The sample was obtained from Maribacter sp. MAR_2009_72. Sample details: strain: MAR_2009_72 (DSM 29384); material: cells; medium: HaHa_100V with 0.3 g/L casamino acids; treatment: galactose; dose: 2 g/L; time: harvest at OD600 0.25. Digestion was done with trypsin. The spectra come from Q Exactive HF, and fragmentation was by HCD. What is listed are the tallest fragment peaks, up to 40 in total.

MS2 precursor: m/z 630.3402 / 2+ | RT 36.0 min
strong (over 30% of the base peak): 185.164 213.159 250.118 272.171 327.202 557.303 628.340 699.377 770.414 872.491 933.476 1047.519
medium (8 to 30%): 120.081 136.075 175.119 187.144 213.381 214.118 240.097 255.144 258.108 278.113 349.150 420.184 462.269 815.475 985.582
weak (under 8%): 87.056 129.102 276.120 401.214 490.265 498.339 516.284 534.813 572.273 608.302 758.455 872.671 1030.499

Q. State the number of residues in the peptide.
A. Residue count: 12.

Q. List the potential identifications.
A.
#1 LVNYAAAGVEPR: 99%

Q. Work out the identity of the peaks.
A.
- y8, 770.414
- y7, 699.377
- a2, 185.164
- y10, 1047.519
- y2, 272.171
- y6, 628.340
- y5, 557.303
- b2, 213.159
- b3, 327.202
- int NY-CO, 250.118
- y9, 933.476
- int NYA, 349.150
- int NY, 278.113
- y1, 175.119
- y2-NH3, 255.144
- int VN, 214.118
- a4, 462.269
- Y immonium, 136.075
- int NYAA, 420.184
- y3, 401.214
- y10-NH3, 1030.499
- N immonium, 87.056
- b4, 490.265
Likely co-fragmented peptide: SSTLGGSANVVIR (2+, m/z 630.85): b3 276.120, y7 758.455, y8 815.475, y9 872.491, y10 985.582